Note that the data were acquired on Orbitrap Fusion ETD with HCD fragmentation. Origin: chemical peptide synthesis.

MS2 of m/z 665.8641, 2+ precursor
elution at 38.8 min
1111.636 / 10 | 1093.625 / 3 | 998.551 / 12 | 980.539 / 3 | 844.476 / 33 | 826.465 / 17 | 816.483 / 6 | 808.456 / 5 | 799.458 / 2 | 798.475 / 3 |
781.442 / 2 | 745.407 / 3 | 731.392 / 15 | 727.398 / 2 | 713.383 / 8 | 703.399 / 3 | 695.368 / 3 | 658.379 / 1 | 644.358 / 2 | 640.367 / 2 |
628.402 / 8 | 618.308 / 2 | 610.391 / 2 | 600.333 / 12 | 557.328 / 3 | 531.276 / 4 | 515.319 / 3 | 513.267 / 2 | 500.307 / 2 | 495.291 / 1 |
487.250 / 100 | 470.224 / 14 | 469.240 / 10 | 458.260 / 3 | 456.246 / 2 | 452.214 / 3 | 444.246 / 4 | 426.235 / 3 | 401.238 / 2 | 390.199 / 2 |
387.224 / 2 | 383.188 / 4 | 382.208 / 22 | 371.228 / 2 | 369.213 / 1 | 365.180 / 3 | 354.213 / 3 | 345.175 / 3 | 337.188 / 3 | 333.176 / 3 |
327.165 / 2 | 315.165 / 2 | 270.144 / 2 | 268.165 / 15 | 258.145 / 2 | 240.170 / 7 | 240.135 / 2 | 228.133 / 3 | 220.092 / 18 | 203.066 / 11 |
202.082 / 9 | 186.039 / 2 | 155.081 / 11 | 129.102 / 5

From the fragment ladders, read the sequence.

Precursor m/z 665.8641 at 2+ works out to 1329.714 Da neutral mass.

y ions read from the C-terminal end; the starting point is water plus a proton (19.018):
y2 220.092: +201.074 = a mass that would fit N + S
y3 333.176: +113.084 = L/I
y4 390.199: +57.023 = G
y5 487.250: +97.051 = P
y6 600.333: +113.083 = L/I
Between the last y ion and the whole peptide (MH+): 730.39 = residues left unassigned

The b series goes from the N-terminus, and its starting value is a proton (1.007):
b2 258.145: +257.138 = a mass that would fit E + K, or R + T
b3 345.175: +87.030 = S
b4 444.246: +99.071 = V
b5 531.276: +87.030 = S
b6 618.308: +87.032 = S
b7 731.392: +113.084 = L/I
b8 844.476: +113.084 = L/I
b10 998.551: +154.075 = a mass that would fit G + P
b11 1111.636: +113.085 = L/I
Last b -> MH+ - H2O (whole peptide): 201.07 = a mass that would fit N + S

The steps fix <gap 257.138>SVSSLLPGL<gap 201.074>, where a mass stands for residues that they leave open. Any L could be I.

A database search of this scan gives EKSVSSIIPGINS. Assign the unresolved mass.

257.138: EK, 257.138 by calculation
201.074: NS, 201.075 by calculation
Whole peptide: calculated 1329.714 Da, measured 1329.714.

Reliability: firm
Fragment assignments: 487.250 -> y5, 844.476 -> b8, 382.208 -> int. PGIN, 220.092 -> y2, 826.465 -> b8-H2O, 268.165 -> int. IPG, 731.392 -> b7, 470.224 -> y5-NH3, 998.551 -> b10, 600.333 -> y6, 203.066 -> y2-NH3, 155.081 -> int. PG, 469.240 -> y5-H2O, 1111.636 -> b11, 202.082 -> y2-H2O, 713.383 -> b7-H2O, 816.483 -> a8, 444.246 -> b4, 531.276 -> b5, 703.399 -> a7, 345.175 -> b3, 980.539 -> b10-H2O, 426.235 -> b4-H2O, 228.133 -> int. IN, 333.176 -> y3, 1093.625 -> b11-H2O, 240.135 -> b2-H2O, 401.238 -> int. SSII, 513.267 -> b5-H2O, 618.308 -> b6, 315.165 -> y3-H2O, 258.145 -> b2, 327.165 -> b3-H2O, 390.199 -> y4, 387.224 -> int. VSSI